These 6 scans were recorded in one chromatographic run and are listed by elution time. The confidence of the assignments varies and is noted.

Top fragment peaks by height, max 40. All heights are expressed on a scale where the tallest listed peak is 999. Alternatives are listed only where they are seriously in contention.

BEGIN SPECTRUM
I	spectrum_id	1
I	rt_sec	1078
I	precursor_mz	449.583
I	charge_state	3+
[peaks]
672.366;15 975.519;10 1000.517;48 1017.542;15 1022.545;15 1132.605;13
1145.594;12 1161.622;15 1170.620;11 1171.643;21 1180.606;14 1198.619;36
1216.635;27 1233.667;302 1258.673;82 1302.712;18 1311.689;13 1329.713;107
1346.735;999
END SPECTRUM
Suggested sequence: APRGHRGERPTL, high, 90%
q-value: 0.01; Source protein: [F-actin]-monooxygenase MICAL3 (MICAL3, Q7RTP6); Residues: 692-703; Protein's organism: Homo sapiens; Precursor neutral mass: 1345.727 Da
Assignments: 672.366: y6 | 1000.517: b9-NH3 | 1017.542: b9 | 1022.545: y9 | 1161.622: y10-NH3 | 1198.619: b11-NH3 | 1258.673: y11-NH3 | 1346.735: precursor

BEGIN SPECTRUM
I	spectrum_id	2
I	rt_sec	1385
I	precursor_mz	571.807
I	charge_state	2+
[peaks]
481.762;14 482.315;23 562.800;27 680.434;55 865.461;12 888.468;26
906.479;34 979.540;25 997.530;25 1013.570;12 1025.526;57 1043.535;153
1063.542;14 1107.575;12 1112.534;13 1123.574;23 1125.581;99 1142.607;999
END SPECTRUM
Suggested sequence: YPSDLRRHV, high, 90%
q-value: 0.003; Source protein: Zinc finger protein 764 (ZNF764, Q96H86); Residues: 298-306; Protein's organism: Homo sapiens; Precursor neutral mass: 1141.599 Da
Assignments: 481.762: y8-NH3²⁺ | 562.800: precursor-H2O²⁺ | 680.434: y5 | 865.461: y7-NH3 | 888.468: b7 | 979.540: y8 | 997.530: a8 | 1025.526: b8 | 1142.607: precursor

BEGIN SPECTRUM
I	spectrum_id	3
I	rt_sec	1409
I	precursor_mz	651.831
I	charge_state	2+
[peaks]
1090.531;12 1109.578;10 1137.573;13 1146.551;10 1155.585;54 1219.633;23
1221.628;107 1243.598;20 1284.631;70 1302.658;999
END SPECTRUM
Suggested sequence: RPRSPTGPSNSF, low, 60%
Precursor neutral mass: 1301.647 Da
Assignments: 1109.578: a11 | 1137.573: b11 | 1146.551: y11 | 1302.658: precursor

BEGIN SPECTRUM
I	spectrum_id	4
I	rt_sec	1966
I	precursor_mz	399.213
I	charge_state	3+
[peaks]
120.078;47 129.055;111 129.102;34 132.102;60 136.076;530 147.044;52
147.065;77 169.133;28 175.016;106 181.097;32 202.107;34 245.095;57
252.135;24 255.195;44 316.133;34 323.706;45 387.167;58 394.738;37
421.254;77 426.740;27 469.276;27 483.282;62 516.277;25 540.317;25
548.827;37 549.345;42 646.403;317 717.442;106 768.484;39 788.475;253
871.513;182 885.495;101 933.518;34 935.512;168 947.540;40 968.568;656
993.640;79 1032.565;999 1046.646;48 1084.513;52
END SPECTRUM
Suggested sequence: YPM[+15.9949]AAPKVRF, very high, 99%
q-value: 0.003; Precursor neutral mass: 1194.617 Da
Assignments: 120.078: immonium F | 136.076: immonium Y | 245.095: int(PM[+15.9949]) | 316.133: int(PM[+15.9949]A) | 323.706: y5²⁺ | 387.167: int(PM[+15.9949]AA) | 394.738: y7²⁺ | 421.254: y3 | 549.345: y4 | 646.403: y5 | 717.442: y6 | 788.475: y7 | 871.513: y8-CH4SO | 935.512: y8 | 968.568: y9-CH4SO | 1032.565: y9

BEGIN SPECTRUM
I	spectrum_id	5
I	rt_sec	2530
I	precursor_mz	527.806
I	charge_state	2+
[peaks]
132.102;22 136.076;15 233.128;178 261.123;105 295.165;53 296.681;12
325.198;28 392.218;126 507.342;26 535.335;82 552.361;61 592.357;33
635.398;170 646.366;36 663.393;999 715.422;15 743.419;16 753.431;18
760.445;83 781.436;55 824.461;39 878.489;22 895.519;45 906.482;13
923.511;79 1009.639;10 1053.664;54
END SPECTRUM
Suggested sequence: APRPLQPYL, very high, 99%
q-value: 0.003; Source protein: 4-hydroxybenzoate polyprenyltransferase, mitochondrial (COQ2, Q96H96); Residues: 67-75; Protein's organism: Homo sapiens; Precursor neutral mass: 1053.597 Da
Assignments: 132.102: y1 | 136.076: immonium Y | 233.128: int(PY-CO) | 261.123: int(PY) | 295.165: y2 | 325.198: b3 | 392.218: y3 | 507.342: a5 | 535.335: b5 | 592.357: int(PRPLQ) | 635.398: a6 | 646.366: b6-NH3 | 663.393: b6 | 743.419: b7-NH3 | 760.445: b7 | 895.519: a8 | 906.482: b8-NH3 | 923.511: b8

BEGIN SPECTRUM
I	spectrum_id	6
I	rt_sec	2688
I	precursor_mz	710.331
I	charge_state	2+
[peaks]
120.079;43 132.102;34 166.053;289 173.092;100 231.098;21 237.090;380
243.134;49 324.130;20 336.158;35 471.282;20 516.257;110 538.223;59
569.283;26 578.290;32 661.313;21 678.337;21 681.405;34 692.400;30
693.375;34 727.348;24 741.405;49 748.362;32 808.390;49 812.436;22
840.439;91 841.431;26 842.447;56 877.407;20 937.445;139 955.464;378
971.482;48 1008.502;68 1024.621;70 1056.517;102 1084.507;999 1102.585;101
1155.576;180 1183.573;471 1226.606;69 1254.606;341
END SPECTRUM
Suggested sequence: FPRDPGGLDEVAM[+15.9949], very high, 99%
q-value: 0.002; Source protein: Cullin-9 (CUL9, Q8IWT3); Residues: 100-112; Protein's organism: Homo sapiens; Precursor neutral mass: 1418.647 Da
Assignments: 120.079: immonium F | 166.053: y1 | 173.092: y2-CH4SO | 237.090: y2 | 336.158: y3 | 516.257: b4 | 678.337: precursor-CH4SO²⁺ | 727.348: b7 | 812.436: a8 | 840.439: b8 | 937.445: b9-H2O | 955.464: b9 | 1084.507: b10 | 1155.576: a11 | 1183.573: b11 | 1254.606: b12

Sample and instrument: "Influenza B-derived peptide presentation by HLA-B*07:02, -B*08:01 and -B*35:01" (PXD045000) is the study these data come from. Material from Homo sapiens was analysed. The study identifies influenza B virus peptides presented by HLA-B*07:02, -B*08:01 and -B*35:01, using C1R B-lymphoblastoid cells transfected with each allele, infected with influenza B or left uninfected, and profiling HLA class I immunopeptidomes. This deposit holds the uninfected C1R.B*07:02 and C1R.B*35:01 samples, each split into 9 peptide fraction pools. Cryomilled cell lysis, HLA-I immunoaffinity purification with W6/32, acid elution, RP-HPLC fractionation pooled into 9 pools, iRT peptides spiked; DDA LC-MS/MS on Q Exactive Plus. Conditions of this sample: strain: C1R.B*07:02; material: B-lymphoblastoid cells; genotype: transfected with HLA-B*07:02; treatment: uninfected; extract: HLA class I peptides immunopurified with W6/32 antibody; fraction: pool 9. No protease was used to prepare these peptides.